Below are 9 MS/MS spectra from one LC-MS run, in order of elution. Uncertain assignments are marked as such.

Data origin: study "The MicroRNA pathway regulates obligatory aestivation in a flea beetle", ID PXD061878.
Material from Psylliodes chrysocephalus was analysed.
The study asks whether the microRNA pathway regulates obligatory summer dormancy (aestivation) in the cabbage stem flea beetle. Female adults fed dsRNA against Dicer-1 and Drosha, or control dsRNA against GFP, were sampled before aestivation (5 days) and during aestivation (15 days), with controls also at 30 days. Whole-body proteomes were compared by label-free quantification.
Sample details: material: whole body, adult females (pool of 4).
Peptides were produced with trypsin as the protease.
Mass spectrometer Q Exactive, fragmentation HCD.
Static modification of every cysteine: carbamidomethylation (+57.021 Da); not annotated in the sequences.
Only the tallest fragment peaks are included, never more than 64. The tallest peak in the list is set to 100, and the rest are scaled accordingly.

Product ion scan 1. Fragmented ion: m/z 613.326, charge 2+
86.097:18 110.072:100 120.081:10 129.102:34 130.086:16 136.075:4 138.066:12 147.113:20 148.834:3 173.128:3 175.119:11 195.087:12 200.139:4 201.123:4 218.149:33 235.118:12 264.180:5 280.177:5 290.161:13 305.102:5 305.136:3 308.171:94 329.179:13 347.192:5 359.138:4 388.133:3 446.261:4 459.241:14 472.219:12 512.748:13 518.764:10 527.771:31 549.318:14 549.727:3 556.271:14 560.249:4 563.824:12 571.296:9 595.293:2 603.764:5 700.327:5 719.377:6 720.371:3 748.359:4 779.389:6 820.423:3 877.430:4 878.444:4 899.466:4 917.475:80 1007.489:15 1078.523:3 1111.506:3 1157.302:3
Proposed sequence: LGHPTCIVEAK isolated at M+1
P(correct): 99%
Modifications: only the fixed ones | Matched intensity: 79% | Organism: Psylliodes chrysocephalus | Precursor neutral mass: 1224.637 Da (M+1 peak) | Stretches of unproven order: L1-G2
Peaks accounted for: imm(L/I) at 86.097, imm(H) at 110.072, y1-H2O at 129.102, y1-NH3 at 130.086, y1 at 147.113, internal GH at 195.087, y2-H2O at 200.139, y2-NH3 at 201.123, y2 at 218.149, internal HP at 235.118, y5++ at 280.177, b3-H2O at 290.161, b3 at 308.171, y3-H2O at 329.179, y3 at 347.192, internal PTC at 359.138, y4 at 446.261, y8++ at 459.241, internal PTCI at 472.219, y9-H2O++ at 518.764, y9++ at 527.771, y6 at 719.377, b7 at 779.389, y7 at 820.423, b8 at 878.444, y8-H2O at 899.466, y8 at 917.475, b9 at 1007.489, b10 at 1078.523

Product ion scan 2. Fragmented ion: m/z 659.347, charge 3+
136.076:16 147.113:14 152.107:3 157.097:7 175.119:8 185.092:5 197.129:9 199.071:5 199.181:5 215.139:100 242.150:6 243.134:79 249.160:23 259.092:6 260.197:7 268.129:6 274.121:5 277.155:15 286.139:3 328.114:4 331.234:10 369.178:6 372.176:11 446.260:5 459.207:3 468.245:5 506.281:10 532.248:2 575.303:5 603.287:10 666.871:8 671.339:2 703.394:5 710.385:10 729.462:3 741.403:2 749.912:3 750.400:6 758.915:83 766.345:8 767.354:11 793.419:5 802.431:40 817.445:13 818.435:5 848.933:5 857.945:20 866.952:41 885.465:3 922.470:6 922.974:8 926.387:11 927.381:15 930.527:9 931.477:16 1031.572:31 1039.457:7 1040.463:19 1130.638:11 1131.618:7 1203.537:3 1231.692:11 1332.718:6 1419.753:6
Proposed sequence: LEESPSTTVTLNKEDALK isolated at M+1
P(correct): 99%
Modifications: none | Matched intensity: 71% | Organism: Psylliodes chrysocephalus | Precursor neutral mass: 1975.019 Da (M+1 peak) | Stretches of unproven order: none
Peaks accounted for: y1 at 147.113, internal SP-CO at 157.097, internal SP at 185.092, a2 at 215.139, b2 at 243.134, internal EE at 259.092, y2 at 260.197, internal PST-H2O at 268.129, internal PST at 286.139, y3 at 331.234, b3 at 372.176, y4 at 446.260, b4 at 459.207, y5 at 575.303, y12++ at 666.871, y6 at 703.394, y13++ at 710.385, y14-H2O++ at 749.912, y14-NH3++ at 750.400, y14++ at 758.915, y15-H2O++ at 793.419, y15++ at 802.431, y7 at 817.445, y16-H2O++ at 857.945, y16++ at 866.952, y17-H2O++ at 922.470, y17-H2O++ M+1 at 922.974, y8 at 930.527, y17++ at 931.477, y9 at 1031.572, y10 at 1130.638, y11 at 1231.692

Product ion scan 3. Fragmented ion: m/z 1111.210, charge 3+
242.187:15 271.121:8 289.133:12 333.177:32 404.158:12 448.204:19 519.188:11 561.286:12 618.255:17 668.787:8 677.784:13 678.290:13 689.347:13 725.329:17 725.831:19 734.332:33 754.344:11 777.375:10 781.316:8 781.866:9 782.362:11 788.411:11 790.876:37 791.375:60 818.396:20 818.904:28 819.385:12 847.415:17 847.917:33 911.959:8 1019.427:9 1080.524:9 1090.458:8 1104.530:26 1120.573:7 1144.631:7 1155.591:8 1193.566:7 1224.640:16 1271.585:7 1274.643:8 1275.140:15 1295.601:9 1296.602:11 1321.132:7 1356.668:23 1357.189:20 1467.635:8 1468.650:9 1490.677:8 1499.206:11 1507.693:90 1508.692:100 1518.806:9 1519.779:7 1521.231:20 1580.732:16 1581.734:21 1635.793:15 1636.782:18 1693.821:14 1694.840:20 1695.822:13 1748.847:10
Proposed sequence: CKDDVYTHAYTLIIKPDNTYEVQIDGEK isolated at M+3
P(correct): 90%
Alternatives: CKDDVYTHAYTLIIKPDN[Deamidated]TYEVQIDGEK isolated at M+2 (confidence 10%)
Modifications: only the fixed ones | Matched intensity: 80% | Organism: Psylliodes chrysocephalus | Precursor neutral mass: 3330.608 Da (M+3 peak) | Stretches of unproven order: C1-K2, T7-H8, Y10-T11, P16-D17, N18-T19, Y20-E21, G26-K28
Peaks accounted for (top candidate): internal IK at 242.187, b2-H2O at 271.121, b2 at 289.133, y3 at 333.177, b3 at 404.158, y4 at 448.204, b4 at 519.188, y5 at 561.286, b5 at 618.255, b11-H2O++ at 668.787, b11++ at 677.784, b11++ M+1 at 678.290, y6 at 689.347, b12-H2O++ at 725.329, b12-NH3++ at 725.831, b12++ at 734.332, y13++ at 754.344, b6 at 781.316, b13-H2O++ at 781.866, b13-NH3++ at 782.362, y7 at 788.411, b13++ at 790.876, b13++ M+1 at 791.375, y14++ at 818.396, y14++ M+1 at 818.904, b14++ at 847.415, b14++ M+1 at 847.917, b8 at 1019.427, y9 at 1080.524, b9 at 1090.458, prec-NH3+++ at 1104.530, y20++ at 1155.591, y22++ at 1274.643, y22++ M+1 at 1275.140, y11 at 1295.601, y11 M+1 at 1296.602, b12 at 1467.635, b12 M+1 at 1468.650, y13-NH3 at 1490.677, y13 at 1507.693, y13 M+1 at 1508.692, b13 at 1580.732, b13 M+1 at 1581.734, y14 at 1635.793, b14 at 1693.821, y15 at 1748.847

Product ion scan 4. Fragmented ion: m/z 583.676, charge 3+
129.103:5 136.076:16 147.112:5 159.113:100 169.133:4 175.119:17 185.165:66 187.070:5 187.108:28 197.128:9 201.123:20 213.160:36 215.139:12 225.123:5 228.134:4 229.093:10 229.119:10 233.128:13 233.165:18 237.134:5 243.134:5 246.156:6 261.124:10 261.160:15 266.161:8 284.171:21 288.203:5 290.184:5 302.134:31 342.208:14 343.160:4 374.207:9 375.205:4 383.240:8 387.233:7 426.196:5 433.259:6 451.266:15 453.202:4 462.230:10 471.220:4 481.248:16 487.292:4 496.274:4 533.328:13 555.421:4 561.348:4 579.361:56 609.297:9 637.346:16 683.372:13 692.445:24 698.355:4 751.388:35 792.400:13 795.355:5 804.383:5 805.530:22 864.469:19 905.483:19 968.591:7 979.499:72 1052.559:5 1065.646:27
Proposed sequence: IVELGGNPYLLPVVHK isolated at M+1
P(correct): 99%
Modifications: none | Matched intensity: 37% | Organism: Psylliodes chrysocephalus | Precursor neutral mass: 1748.006 Da (M+1 peak) | Stretches of unproven order: I1-V2, E3-N7, P12-V13
Peaks accounted for: y1-H2O at 129.103, imm(Y) at 136.076, y1 at 147.112, a2 at 185.165, b2 at 213.160, internal LGG at 228.134, internal GGN at 229.093, y2-H2O at 266.161, y2 at 284.171, y5++ at 290.184, internal PYL at 374.207, y3 at 383.240, internal PVVH at 433.259, internal PYLL at 487.292, y9++ at 533.328, y5 at 579.361, b7 at 683.372, y6 at 692.445, y7 at 805.530, y8 at 968.591, y9 at 1065.646

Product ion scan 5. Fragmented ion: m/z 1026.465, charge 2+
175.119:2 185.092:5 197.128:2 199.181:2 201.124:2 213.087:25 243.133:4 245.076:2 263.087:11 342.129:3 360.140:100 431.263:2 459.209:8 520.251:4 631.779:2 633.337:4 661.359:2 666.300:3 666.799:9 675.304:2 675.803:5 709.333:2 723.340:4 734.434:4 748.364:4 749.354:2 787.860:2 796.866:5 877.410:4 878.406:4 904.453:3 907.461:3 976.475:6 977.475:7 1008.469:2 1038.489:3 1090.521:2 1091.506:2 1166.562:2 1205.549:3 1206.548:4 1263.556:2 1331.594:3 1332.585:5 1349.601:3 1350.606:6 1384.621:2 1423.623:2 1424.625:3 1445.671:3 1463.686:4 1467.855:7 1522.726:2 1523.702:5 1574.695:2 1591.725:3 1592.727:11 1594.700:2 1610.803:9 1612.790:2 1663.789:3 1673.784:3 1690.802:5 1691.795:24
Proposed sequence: APHDVIDEVN[Deamidated]DGSIEVPDE isolated at M+1
P(correct): 50%
Alternatives: APHDVIDEVNDGSIEVPDE isolated at M+2 (confidence 40%)
Organism: Psylliodes chrysocephalus | Precursor neutral mass: 2050.915 Da (M+1 peak)
Peaks accounted for (top candidate): internal PD-CO at 185.092, internal VP at 197.128, internal SI at 201.124, internal PD at 213.087, internal IE at 243.133, y2-H2O at 245.076, y2 at 263.087, y3-H2O at 342.129, y3 at 360.140, y4 at 459.209, b5 at 520.251, b6 at 633.337, b13-H2O++ at 666.799, b13++ at 675.803, b14-H2O++ at 723.340, b7 at 748.364, b15-H2O++ at 787.860, b15++ at 796.866, b8 at 877.410, b8 M+1 at 878.406, b9 at 976.475, b9 M+1 at 977.475, b10 at 1091.506, b11 at 1206.548, b12 at 1263.556, b13-H2O at 1332.585, b13 at 1350.606, b14-H2O at 1445.671, b14 at 1463.686, b15-H2O at 1574.695, b15 at 1592.727, a16 at 1663.789, b16-H2O at 1673.784, b16 at 1691.795

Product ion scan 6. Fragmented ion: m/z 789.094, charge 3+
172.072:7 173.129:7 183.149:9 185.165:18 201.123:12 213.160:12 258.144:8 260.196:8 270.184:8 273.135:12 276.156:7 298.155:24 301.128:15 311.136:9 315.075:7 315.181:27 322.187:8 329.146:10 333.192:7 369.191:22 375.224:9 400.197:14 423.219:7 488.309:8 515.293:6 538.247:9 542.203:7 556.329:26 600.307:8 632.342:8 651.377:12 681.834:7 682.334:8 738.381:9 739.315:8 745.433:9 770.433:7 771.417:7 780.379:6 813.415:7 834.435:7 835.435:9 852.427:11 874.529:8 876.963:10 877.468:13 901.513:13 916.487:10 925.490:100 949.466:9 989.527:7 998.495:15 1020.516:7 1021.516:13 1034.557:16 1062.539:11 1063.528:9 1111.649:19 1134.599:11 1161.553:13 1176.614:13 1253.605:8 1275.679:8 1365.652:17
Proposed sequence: LSWKPPLDDGGSPILHYIVEK isolated at M+1
P(correct): 99%
Modifications: none | Matched intensity: 40% | Organism: Psylliodes chrysocephalus | Precursor neutral mass: 2364.260 Da (M+1 peak) | Stretches of unproven order: L1-S2, P6-S12, P13-I14, L15-H16, E20-K21
Peaks accounted for: a2 at 173.129, b2 at 201.123, y2-H2O at 258.144, y2 at 276.156, b3-H2O at 369.191, y3 at 375.224, y4 at 488.309, b4 at 515.293, internal PPLDD at 538.247, y9++ at 556.329, y5 at 651.377, y16++ at 876.963, y16++ M+1 at 877.468, y7 at 901.513, y17-H2O++ at 916.487, y17++ at 925.490, y18++ at 989.527, y9 at 1111.649, b12 at 1253.605

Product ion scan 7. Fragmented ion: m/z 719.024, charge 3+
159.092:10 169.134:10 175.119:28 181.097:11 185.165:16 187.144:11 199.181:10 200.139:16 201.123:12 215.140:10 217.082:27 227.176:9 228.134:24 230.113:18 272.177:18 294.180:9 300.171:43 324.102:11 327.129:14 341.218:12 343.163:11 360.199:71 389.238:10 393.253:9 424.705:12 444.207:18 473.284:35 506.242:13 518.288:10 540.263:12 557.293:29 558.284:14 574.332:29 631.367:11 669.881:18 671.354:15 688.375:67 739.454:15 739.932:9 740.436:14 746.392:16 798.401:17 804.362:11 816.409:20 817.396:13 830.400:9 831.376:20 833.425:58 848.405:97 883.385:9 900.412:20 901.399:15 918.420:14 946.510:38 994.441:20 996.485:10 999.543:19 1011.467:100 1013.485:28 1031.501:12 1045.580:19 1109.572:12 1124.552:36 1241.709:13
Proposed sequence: TDLNLMETLLYCNTIGQR
P(correct): 99%
Modifications: only the fixed ones | Matched intensity: 62% | Organism: Psylliodes chrysocephalus | Precursor neutral mass: 2154.050 Da | Stretches of unproven order: T1-D2, L3-N4, M6-T8, G16-Q17
Peaks accounted for: y1 at 175.119, internal TL-CO at 187.144, internal LL-CO at 199.181, internal LN-CO at 200.139, internal TL at 215.140, b2 at 217.082, internal LL at 227.176, internal LN at 228.134, internal YC at 324.102, internal LNL at 341.218, internal DLN at 343.163, y3 at 360.199, y7++ at 424.705, b4 at 444.207, y4 at 473.284, y8++ at 506.242, b5-NH3 at 540.263, b5 at 557.293, y5 at 574.332, y6-NH3 at 671.354, y6 at 688.375, y7-H2O at 830.400, y7-NH3 at 831.376, y7 at 848.405, b8-H2O at 900.412, b8-NH3 at 901.399, b8 at 918.420, y8-NH3 at 994.441, y8 at 1011.467, b9-H2O at 1013.485, b9 at 1031.501, y9 at 1124.552

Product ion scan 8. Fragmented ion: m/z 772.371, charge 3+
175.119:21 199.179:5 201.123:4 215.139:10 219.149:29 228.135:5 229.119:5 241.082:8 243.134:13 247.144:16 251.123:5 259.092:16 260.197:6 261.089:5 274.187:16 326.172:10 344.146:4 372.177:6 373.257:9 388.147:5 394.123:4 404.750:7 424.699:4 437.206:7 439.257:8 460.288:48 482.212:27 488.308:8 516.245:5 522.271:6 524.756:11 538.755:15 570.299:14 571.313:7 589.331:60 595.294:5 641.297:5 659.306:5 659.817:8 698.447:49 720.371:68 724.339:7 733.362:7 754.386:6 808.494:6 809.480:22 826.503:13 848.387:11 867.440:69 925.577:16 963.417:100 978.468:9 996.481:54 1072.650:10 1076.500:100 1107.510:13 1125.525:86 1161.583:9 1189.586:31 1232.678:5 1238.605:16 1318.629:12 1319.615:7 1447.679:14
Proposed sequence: VRGQEYDDLIEEFMESVVR isolated at M+1
P(correct): 99%
Modifications: none | Matched intensity: 76% | Organism: Psylliodes chrysocephalus | Precursor neutral mass: 2314.091 Da (M+1 peak) | Stretches of unproven order: V1-E5
Peaks accounted for: y1 at 175.119, internal DL-CO at 201.123, internal IE-CO at 215.139, internal DL at 229.119, internal EE-H2O at 241.082, internal IE at 243.134, internal EE at 259.092, internal ME at 261.089, y2 at 274.187, internal DDL at 344.146, internal IEE at 372.177, y3 at 373.257, internal YDD at 394.123, b7++ at 424.699, y4 at 460.288, b8++ at 482.212, b9++ at 538.755, b5 at 570.299, y5 at 589.331, b10++ at 595.294, b11++ at 659.817, y6 at 720.371, b12++ at 724.339, b6 at 733.362, b7 at 848.387, y7 at 867.440, b8 at 963.417, y8-H2O at 978.468, y8 at 996.481, b9 at 1076.500, y9-H2O at 1107.510, y9 at 1125.525, a10 at 1161.583, b10 at 1189.586, y10 at 1238.605, b11 at 1318.629, b12 at 1447.679

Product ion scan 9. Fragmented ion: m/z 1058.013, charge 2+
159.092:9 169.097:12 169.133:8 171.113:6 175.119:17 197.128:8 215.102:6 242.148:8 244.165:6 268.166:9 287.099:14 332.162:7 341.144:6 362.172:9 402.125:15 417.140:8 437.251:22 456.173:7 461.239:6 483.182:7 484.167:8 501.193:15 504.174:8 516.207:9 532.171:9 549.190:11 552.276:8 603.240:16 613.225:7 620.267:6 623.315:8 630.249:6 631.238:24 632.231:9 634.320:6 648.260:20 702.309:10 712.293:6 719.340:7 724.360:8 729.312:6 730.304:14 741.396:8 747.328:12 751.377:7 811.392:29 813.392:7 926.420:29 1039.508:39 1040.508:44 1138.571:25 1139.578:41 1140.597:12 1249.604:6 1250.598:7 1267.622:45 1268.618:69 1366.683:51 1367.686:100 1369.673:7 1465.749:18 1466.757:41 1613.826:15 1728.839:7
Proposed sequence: VDGNDFVVEVIDSTADYVR isolated at M+2
P(correct): 99%
Modifications: none | Matched intensity: 76% | Organism: Psylliodes chrysocephalus | Precursor neutral mass: 2114.011 Da (M+2 peak) | Stretches of unproven order: V1-D2, G3-D5, Y17-V18
Peaks accounted for: y1 at 175.119, b2 at 215.102, internal DGN at 287.099, internal DFV at 362.172, internal DGND at 402.125, y3 at 437.251, internal DFVV at 461.239, b5-H2O at 483.182, b5-NH3 at 484.167, b5 at 501.193, y4 at 552.276, a6 at 620.267, y5 at 623.315, b6-H2O at 630.249, b6-NH3 at 631.238, b6 at 648.260, a7 at 719.340, y6 at 724.360, b7-H2O at 729.312, b7-NH3 at 730.304, b7 at 747.328, y7 at 811.392, y8 at 926.420, y9 at 1039.508, y9 M+1 at 1040.508, y10 at 1138.571, y10 M+1 at 1139.578, y11-H2O at 1249.604, y11-NH3 at 1250.598, y11 at 1267.622, y11 M+1 at 1268.618, y12 at 1366.683, y12 M+1 at 1367.686, y13 at 1465.749, y13 M+1 at 1466.757